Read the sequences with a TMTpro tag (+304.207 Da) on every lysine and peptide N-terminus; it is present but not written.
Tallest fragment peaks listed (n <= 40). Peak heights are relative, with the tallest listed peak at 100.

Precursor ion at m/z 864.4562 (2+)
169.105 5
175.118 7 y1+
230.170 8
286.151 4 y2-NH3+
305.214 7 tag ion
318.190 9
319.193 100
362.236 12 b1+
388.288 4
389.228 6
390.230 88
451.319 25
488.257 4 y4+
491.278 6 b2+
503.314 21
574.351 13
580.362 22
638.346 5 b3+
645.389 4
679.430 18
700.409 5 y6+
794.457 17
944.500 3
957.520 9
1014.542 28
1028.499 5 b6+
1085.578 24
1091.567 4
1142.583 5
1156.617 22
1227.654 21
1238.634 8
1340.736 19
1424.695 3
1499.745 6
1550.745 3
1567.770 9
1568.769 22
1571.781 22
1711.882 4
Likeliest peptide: GEFFNELVGQQR [very likely]
Molecular formula: C71[13C]7H119N19[15N]2O23; Calculated mass: 1726.8963 Da; Mass error: +0.9 ppm; Share of listed intensity explained: 9%; Bond coverage: 6 of 11; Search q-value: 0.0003; Protein match: Integrin beta-1 (Itgb1, P09055); Residues: 229-240; Organism: Mus musculus; Measured neutral mass: 1726.898 Da; Residues whose order the peaks leave open: F4-E6, L7-V8, G9-Q11

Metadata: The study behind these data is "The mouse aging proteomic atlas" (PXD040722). Biological source: Mus musculus. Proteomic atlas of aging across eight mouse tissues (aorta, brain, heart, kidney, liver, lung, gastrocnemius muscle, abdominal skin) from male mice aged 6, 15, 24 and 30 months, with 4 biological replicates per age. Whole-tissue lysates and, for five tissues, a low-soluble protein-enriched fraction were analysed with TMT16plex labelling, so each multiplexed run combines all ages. Sample details: strain: C57BL/6J; genotype: wild type; mixed in run: ages 6, 15, 24 and 30 months. Enzyme: trypsin. Measurements were performed with Orbitrap Fusion Lumos as the instrument.